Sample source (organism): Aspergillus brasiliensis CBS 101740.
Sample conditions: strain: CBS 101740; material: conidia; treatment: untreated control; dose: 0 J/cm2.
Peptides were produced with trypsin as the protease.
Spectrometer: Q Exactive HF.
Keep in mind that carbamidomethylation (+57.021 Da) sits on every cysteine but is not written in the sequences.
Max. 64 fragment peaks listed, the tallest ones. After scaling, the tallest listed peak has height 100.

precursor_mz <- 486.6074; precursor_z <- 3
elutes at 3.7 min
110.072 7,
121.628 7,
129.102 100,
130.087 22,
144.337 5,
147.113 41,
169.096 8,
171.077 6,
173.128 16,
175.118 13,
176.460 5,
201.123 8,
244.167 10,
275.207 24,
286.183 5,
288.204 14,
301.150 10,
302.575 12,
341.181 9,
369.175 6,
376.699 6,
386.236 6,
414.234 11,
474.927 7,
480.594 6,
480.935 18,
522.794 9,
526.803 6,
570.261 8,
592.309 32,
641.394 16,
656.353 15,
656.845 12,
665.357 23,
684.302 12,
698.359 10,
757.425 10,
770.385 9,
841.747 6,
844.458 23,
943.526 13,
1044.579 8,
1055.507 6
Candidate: KGDLTVSGGRPDKK (99%)
PTMs: none | Chemical formula: C61H108N20O21 | Monoisotopic mass: 1456.7998 Da | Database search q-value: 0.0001 | Taxon: Aspergillus brasiliensis
Peak identities: y1 at 147.113, y2 at 275.207, y7 at 757.425, y8 at 844.458, y9 at 943.526, y10 at 1044.579, y10 2+ at 522.794, y13 2+ at 665.357, b3 at 301.150, b4 at 414.234, b12 2+ at 592.309, b13 2+ at 656.353, y1-H2O at 129.102, y1-NH3 at 130.087, y13-NH3 2+ at 656.845, b2-NH3 at 169.096, a4 at 386.236, precursor-NH3 3+ at 480.935, int(TV-CO) at 173.128, int(TV) at 201.123, int(PDK) at 341.181